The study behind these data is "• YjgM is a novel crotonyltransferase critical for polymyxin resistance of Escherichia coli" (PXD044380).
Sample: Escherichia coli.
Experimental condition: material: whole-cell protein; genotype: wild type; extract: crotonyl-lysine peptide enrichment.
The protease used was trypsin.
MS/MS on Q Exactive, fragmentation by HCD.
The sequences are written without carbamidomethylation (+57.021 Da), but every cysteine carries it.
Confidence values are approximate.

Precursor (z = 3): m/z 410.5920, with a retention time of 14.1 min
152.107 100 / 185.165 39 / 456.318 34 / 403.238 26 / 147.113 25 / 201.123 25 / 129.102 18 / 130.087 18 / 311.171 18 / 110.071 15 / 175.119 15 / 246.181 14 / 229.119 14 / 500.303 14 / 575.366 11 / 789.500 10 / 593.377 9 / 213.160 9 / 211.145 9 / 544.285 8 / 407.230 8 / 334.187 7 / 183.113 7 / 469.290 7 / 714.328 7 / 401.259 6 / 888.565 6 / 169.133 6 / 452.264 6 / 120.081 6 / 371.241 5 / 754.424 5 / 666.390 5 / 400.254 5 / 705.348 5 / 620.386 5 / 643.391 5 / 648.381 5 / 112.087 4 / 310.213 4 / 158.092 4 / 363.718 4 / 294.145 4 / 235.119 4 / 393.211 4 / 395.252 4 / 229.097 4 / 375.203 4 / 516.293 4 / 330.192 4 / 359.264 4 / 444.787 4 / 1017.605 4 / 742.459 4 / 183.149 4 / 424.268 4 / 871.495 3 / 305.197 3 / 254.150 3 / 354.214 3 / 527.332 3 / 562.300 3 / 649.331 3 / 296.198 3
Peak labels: 110.07 immonium H, 129.10 y1-H2O, 130.09 y1-NH3, 147.11 y1, 185.17 a2, 213.16 b2, 246.18 y2, 310.21 int PLV, 359.26 y3, 395.25 y6^2, 444.79 y7^2, 456.32 y4, 500.30 y8-H2O^2, 562.30 int EVK(cr)H, 593.38 y5, 789.50 y6, 871.50 b7, 888.57 y7, 1017.61 y8
First choice: IVEVK(cr)HPLVK
Probability correct: 0.99
Modifications: crotonylation on K5; Calculated monoisotopic mass: 1228.7543 Da; Share of listed intensity explained: 38%; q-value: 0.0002; Measured neutral mass: 1228.754 Da; Order not fixed by the main ion series: I1-V2